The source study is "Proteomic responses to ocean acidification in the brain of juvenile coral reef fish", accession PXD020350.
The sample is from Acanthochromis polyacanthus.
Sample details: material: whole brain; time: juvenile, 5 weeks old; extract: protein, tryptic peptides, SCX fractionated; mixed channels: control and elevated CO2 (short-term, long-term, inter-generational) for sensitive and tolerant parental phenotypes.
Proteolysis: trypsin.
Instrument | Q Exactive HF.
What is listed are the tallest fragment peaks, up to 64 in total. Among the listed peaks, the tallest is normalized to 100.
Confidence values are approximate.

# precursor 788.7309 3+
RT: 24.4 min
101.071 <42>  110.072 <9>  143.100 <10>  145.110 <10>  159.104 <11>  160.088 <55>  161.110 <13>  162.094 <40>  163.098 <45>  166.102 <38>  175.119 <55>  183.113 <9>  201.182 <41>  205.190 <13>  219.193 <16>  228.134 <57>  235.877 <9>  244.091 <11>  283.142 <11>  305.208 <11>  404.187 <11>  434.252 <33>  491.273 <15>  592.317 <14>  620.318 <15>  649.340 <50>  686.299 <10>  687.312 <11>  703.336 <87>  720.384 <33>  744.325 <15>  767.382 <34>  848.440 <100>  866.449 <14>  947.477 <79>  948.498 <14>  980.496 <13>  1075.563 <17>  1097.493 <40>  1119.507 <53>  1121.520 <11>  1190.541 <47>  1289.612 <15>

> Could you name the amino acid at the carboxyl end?
R, arginine.

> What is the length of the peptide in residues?
A total of 20 residues.

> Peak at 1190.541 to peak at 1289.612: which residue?
The residue matching the gap of 99.071 is valine (V), residue mass 99.068.

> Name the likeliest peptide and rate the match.
(itraq8)-ESAGAQVQVAGDMLPNSTER
Match probability: 99%

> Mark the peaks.
Q immonium = 101.071, y1 = 175.119, internal QV = 228.134, internal AGD = 244.091, b1 = 434.252, b3 = 592.317, b4 = 649.340, y6-NH3 = 686.299, y6 = 703.336, b5 = 720.384, b6 = 848.440, b8 = 1075.563, y10 = 1119.507, y11 = 1190.541, y12 = 1289.612

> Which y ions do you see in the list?
y1, y6, y10, y11 and y12.

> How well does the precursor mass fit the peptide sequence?
Referenced to the computed m/z of 788.7304, the error is +0.6 ppm.

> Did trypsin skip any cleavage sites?
The peptide contains none.